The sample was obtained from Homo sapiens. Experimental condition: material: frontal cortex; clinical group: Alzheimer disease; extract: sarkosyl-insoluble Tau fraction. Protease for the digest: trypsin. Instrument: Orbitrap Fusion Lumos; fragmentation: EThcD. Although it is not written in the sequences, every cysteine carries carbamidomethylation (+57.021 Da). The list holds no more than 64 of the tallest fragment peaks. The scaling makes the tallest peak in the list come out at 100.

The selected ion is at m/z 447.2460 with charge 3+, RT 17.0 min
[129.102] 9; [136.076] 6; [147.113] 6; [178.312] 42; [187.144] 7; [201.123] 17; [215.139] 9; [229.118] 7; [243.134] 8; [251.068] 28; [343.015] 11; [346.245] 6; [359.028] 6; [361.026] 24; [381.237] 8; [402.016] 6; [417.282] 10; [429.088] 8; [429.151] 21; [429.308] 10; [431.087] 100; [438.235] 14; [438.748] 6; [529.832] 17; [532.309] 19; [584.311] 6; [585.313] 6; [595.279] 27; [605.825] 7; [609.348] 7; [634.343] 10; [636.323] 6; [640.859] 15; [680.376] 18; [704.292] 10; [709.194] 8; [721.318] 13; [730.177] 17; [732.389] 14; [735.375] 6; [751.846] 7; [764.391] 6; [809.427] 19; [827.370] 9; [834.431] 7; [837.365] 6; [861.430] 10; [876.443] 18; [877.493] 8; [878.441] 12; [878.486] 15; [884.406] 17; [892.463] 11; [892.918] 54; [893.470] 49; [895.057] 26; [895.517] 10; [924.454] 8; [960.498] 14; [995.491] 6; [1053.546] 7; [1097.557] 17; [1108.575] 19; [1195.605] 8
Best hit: KSLADEAEVHLK
ID confidence: near certain, 99%
Calculated mass: 1338.7143 Da
Precursor error: +1.4 ppm
Intensity explained: 21%
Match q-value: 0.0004
From protein: Growth arrest-specific protein 7 (GAS7, O60861)
Location: 280-291
Organism: Homo sapiens
Precursor neutral mass: 1338.716 Da
Residues the ladder does not order: E6-A7
Fragment assignments: 129.102 y_1-H2O; 147.113 y_1; 346.245 c_3; 381.237 z_3; 417.282 c_4; 532.309 c_5; 605.825 c_11++; 609.348 z_5; 732.389 c_7; 809.427 z_7; 827.370 b_8-NH3; 861.430 c_8; 924.454 z_8; 960.498 c_9; 995.491 z_9; 1097.557 c_10; 1108.575 z_10; 1195.605 z_11